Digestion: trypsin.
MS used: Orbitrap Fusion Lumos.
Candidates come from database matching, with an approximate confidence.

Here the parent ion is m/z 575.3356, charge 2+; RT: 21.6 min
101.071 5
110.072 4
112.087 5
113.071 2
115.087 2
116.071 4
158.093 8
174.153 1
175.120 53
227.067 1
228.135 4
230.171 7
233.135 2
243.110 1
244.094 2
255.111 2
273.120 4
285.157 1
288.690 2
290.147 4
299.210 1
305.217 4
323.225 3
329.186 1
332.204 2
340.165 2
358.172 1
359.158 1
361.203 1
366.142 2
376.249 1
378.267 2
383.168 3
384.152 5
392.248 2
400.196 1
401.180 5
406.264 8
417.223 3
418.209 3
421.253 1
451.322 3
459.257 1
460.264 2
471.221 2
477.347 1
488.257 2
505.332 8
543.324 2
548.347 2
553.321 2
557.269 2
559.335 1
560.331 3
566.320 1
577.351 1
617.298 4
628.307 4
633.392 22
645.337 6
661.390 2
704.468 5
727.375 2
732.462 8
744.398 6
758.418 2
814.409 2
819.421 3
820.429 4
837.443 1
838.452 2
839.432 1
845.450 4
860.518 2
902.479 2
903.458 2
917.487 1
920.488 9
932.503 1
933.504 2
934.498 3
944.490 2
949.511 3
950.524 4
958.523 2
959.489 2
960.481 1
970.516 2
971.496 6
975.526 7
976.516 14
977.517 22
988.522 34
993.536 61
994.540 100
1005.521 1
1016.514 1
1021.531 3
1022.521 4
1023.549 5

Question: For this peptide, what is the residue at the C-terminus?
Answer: It is arginine (R).

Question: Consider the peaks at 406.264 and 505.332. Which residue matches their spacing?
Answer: Gap of 99.068 observed, consistent with residue mass 99.068 for valine (V).

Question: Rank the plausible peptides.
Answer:
1. (+304.21)-TVAGVQDR (0.99)

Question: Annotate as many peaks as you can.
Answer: Imm-Q = 101.071, Imm-R-NH3 = 112.087, y1-NH3 = 158.093, y1 = 175.120, int VAG = 228.135, y2-NH3 = 273.120, int GVQ = 285.157, y2 = 290.147, tag ion = 305.217, a1 = 378.267, y3-H2O = 400.196, y3-NH3 = 401.180, b1 = 406.264, y3 = 418.209, b2 = 505.332, y5-NH3 = 557.269, precursor-H2O++ = 566.320, y6-NH3 = 628.307, b4 = 633.392, y6 = 645.337, a5 = 704.468, y7-NH3 = 727.375, b5 = 732.462, y7 = 744.398, b6 = 860.518, b7-NH3 = 958.523

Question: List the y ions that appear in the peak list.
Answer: y1, y2, y3, y6 and y7.

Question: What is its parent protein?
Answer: Protein tweety homolog 3 (Ttyh3, Q6P5F7), residues 128 to 135.